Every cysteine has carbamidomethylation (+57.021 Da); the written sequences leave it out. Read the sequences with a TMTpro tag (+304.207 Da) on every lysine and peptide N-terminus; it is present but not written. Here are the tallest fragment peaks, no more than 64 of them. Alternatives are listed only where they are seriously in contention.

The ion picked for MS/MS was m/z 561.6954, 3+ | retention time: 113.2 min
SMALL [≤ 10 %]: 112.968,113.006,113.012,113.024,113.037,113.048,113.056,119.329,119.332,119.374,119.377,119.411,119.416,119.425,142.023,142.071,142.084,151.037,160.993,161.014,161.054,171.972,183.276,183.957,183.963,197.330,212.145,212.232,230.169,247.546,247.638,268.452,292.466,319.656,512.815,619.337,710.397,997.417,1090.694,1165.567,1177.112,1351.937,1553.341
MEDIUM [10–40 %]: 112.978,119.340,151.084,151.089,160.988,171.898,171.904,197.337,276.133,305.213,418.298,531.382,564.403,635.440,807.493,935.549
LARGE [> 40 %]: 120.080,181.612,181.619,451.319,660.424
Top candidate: LLEFQLALK (very high, 99%)
Modifications: only the fixed ones
Formula: C68[13C]14H137N13[15N]4O19
Calculated monoisotopic mass: 1682.0628 Da
Mass error: +0.9 ppm
Bonds covered: 8 of 8
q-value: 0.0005
Protein's organism: Homo sapiens
Measured neutral mass: 1682.064 Da
What each peak is: 120.080 immonium F, 305.213 tag ion, 418.298 b1, 451.319 y1, 531.382 b2, 564.403 y2, 635.440 y3, 660.424 b3, 807.493 b4, 935.549 b5

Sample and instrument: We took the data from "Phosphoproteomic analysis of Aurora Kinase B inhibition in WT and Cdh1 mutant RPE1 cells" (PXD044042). Sample: Homo sapiens. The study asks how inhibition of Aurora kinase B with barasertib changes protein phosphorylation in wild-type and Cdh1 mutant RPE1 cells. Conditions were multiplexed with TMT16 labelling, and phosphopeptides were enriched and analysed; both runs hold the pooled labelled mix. Experimental condition: strain: RPE1; material: cells; tmt mix: wild type and Cdh1 mutant, barasertib and untreated. The protease used was trypsin. Fragmentation: HCD; instrument: Orbitrap Eclipse.